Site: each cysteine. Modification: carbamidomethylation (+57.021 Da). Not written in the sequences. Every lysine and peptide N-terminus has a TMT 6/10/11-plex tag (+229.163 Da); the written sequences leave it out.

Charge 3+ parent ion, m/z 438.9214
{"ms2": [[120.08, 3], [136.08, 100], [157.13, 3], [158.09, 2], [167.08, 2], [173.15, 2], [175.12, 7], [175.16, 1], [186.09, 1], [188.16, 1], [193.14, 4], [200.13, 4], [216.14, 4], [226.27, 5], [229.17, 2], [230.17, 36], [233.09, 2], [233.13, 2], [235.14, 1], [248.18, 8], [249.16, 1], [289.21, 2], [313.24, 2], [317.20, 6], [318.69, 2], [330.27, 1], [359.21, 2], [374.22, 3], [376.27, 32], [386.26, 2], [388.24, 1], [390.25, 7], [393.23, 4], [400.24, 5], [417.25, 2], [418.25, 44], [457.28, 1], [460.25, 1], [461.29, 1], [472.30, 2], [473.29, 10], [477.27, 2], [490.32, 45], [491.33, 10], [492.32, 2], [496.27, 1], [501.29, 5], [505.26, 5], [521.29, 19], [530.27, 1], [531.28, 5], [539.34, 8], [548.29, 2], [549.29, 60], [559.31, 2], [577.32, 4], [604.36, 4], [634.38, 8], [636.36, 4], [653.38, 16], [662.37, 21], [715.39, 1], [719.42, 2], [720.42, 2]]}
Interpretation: STMLYNK - 98%
Calculated mass: 1313.7419 Da | Intensity explained: 77% | Bonds covered: 6 of 6 | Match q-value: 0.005 | Order not fixed by the main ion series: none
Fragment assignments:
immonium Y 136.08
cleaved tag 230.17
int TM 233.09
a1 289.21
b1 317.20
y1 376.27
a2 390.25
b2-H2O 400.24
b2 418.25
y2-NH3 473.29
y2 490.32
a3 521.29
b3-H2O 531.28
b3 549.29
a4 634.38
y3-NH3 636.36
y3 653.38
b4 662.37

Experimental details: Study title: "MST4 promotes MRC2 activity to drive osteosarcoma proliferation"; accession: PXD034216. Sampled organism(s): Homo sapiens. The sample: strain: SaOS-2; material: osteosarcoma cells; tmt mix: MST4 overexpression and empty vector control, three replicates each. The enzyme used for digestion was trypsin. Instrument: Orbitrap Fusion (fragmentation by HCD).